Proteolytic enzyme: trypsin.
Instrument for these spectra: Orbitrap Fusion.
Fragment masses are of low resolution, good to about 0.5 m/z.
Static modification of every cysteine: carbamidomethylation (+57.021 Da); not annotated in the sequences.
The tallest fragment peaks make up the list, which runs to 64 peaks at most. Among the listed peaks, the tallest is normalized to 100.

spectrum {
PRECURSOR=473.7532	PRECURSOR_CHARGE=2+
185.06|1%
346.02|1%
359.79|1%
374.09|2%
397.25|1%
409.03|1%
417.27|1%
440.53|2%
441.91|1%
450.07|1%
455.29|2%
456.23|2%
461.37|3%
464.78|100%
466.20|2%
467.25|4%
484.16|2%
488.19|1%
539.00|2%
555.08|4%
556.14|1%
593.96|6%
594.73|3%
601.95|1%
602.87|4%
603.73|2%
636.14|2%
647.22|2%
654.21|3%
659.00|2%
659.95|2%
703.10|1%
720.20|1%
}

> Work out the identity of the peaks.
- 555.08: y5
- 654.21: y6
- 466.20: y4-H2O
- 467.25: y4-NH3
- 636.14: y6-H2O
- 464.78: precursor-H2O++
- 556.14: y5 isotope

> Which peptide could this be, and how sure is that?
- EYVASLHK, 0.99

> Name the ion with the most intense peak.
m/z 464.78 is assigned as precursor-H2O++, that is, the whole peptide after loss of water.

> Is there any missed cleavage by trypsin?
It has none.